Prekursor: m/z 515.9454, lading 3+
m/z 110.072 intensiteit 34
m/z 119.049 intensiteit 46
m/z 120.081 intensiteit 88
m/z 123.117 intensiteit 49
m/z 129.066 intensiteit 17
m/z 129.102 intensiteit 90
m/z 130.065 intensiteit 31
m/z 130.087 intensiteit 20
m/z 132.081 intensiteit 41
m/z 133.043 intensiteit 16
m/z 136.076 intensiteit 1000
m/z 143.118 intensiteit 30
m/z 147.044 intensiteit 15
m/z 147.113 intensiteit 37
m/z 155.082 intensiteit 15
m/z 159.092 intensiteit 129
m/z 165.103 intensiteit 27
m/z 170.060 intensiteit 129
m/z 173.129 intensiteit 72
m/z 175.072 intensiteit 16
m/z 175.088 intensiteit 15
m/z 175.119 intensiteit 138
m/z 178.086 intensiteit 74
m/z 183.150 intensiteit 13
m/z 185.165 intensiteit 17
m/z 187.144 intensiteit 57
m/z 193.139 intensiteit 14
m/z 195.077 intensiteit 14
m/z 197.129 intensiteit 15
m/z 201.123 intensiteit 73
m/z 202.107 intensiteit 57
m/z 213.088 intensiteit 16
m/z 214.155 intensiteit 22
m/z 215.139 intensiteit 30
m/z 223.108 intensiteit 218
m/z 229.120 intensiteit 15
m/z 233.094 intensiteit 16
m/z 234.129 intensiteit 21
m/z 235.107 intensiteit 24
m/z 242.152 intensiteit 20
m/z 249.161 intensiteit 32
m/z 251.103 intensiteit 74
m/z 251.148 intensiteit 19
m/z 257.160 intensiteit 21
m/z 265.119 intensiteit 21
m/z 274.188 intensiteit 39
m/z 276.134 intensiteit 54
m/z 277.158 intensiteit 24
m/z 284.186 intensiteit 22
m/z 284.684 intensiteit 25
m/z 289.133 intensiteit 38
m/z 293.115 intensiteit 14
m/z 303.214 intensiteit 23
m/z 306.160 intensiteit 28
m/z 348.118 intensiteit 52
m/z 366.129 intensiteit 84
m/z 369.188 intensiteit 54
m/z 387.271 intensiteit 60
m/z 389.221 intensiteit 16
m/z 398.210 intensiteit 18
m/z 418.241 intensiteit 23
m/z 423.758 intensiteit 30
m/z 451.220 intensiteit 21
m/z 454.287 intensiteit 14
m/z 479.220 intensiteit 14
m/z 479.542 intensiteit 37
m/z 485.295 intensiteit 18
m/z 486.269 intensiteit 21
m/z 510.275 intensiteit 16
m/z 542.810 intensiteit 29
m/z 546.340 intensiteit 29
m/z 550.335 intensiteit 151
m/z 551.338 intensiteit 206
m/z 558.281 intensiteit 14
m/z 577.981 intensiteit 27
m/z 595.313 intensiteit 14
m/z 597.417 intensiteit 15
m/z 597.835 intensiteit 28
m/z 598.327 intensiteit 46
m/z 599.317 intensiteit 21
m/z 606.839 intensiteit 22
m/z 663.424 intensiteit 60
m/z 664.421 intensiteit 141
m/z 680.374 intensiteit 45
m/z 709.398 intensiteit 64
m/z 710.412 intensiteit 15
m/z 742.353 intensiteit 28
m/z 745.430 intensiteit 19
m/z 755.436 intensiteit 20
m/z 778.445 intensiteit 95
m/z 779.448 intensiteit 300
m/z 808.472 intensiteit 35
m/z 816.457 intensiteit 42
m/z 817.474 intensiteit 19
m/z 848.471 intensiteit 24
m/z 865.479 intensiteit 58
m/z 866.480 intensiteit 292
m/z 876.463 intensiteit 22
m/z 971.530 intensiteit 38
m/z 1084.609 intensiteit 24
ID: WFQLYVYKDRK
How sure: very high
Chemical formula: C76H108N18O17
Monoisotopic mass: 1544.8140 Da
Precursor mass error: +0.2 ppm
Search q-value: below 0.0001
Taxon: Ectocarpus siliculosus
Precursor neutral mass: 1544.814 Da
Order taken from the database: none
Fragment assignments:
120.081 → imm F
129.102 → y1-18
130.087 → y1-17
136.076 → imm Y
147.113 → y1
159.092 → imm W
303.214 → y2
306.160 → a2
418.241 → y3
486.269 → y7^2
510.275 → parent-17^3
542.810 → y8^2
546.340 → y4
597.835 → y9-18^2
598.327 → y9-17^2
606.839 → y9^2
680.374 → y10^2
709.398 → y5
808.472 → y6
971.530 → y7
1084.609 → y8
Further peaks fit a co-eluting peptide: YSDIYIVR/2 at m/z 514.77, with y1 175.119, b2 251.103, y2 274.188, b3 366.129, y3 387.271, y4 550.335, y6 778.445, y7 865.479

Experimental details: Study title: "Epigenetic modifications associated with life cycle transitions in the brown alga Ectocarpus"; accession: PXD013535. Material from Ectocarpus siliculosus was analysed. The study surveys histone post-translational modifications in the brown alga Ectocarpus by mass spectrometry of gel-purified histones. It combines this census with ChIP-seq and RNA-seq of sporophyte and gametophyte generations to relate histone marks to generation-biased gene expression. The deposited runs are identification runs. Sample details: strain: Ec32; material: histones from isolated nuclei; extract: acid-extracted histones, SDS-PAGE gel band, protease digest. Protein cleavage by trypsin. The measurements used Q Exactive HF-X as the mass spectrometer and HCD for fragmentation.